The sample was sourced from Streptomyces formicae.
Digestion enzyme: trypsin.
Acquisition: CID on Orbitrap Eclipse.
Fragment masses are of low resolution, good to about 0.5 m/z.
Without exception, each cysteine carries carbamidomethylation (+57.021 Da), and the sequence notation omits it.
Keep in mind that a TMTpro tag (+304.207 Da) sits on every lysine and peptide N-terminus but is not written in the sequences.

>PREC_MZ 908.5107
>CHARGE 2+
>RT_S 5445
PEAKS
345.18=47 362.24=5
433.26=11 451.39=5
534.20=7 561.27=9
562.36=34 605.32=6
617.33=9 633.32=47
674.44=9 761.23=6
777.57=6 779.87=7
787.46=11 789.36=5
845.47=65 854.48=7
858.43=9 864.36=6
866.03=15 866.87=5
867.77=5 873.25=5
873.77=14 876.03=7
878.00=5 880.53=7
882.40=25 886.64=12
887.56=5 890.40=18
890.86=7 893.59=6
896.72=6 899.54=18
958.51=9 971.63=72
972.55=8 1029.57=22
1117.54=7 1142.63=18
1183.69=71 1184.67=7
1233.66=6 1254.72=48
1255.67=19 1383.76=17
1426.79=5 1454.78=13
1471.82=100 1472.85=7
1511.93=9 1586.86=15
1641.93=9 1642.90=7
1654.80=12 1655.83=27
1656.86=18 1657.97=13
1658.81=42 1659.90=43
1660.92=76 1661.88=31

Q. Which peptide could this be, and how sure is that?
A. {"GAEAPDLALLTDGLR": "99%"}

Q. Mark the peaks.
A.
- y(3), 345.18
- y(5), 561.27
- y(6), 674.44
- y(7), 787.46
- y(8), 858.43
- y(9), 971.63
- y(11), 1183.69
- y(12), 1254.72
- y(13), 1383.76
- y(14), 1454.78
- b(1), 362.24
- b(2), 433.26
- b(3), 562.36
- b(4), 633.32
- b(6), 845.47
- b(7), 958.51
- b(8), 1029.57
- b(9), 1142.63
- b(12), 1471.82
- b(14), 1641.93
- a(3), 534.20
- a(4), 605.32
- precursor-H2O++, 899.54
- y(9) isotope, 972.55
- y(11) isotope, 1184.67
- b(12) isotope, 1472.85
- b(14) isotope, 1642.90